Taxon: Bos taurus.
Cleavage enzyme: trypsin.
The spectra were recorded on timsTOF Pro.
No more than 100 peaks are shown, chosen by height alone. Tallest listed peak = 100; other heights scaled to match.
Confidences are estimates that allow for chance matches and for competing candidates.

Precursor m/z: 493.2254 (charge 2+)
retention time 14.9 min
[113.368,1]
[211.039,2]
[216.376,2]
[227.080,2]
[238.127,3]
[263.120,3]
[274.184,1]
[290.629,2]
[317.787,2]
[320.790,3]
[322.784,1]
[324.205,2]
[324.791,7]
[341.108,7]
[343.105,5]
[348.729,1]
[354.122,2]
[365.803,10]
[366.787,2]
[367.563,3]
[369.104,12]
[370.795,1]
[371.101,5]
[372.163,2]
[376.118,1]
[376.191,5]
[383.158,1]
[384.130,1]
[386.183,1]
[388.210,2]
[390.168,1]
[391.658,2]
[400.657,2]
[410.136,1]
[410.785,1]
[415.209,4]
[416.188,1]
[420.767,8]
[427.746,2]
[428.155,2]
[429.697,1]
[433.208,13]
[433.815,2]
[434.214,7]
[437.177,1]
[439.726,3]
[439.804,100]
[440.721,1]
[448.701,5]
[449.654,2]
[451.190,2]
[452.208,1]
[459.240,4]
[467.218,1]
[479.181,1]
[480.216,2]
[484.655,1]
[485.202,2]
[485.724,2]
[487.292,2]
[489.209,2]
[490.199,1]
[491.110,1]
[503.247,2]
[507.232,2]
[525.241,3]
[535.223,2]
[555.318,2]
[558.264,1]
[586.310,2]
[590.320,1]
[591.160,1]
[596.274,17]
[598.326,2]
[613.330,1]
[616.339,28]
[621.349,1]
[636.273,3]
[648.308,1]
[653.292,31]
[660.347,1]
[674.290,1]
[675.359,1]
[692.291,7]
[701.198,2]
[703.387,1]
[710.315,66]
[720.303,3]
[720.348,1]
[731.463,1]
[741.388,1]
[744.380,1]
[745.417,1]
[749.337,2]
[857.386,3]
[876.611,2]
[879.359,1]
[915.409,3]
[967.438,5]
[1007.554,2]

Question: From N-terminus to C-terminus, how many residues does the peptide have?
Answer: 11 residues in total.

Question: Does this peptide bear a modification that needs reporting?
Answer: No, none to report.

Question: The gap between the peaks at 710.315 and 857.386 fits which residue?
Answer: Observed difference: 147.071. Matching residue: phenylalanine (F). Residue mass: 147.068.

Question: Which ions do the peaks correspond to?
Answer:
710.315,y8+
653.292,y7+
596.274,y6+
433.208,y5+
434.214,y5+ isotope
448.701,y10-H2O++
376.191,y4+
857.386,y9+
636.273,y7-NH3+
372.163,b5-H2O+
535.223,b6-H2O+
390.168,b5+
416.188,y5-NH3+

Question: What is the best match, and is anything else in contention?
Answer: AGFGGYGSGGR
Posterior probability: 0.99

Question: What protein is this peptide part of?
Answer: Keratin 2 (KRT2, G3MZ71), residues 516 to 526.

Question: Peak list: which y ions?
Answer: y4, y5, y6, y7, y8 and y9.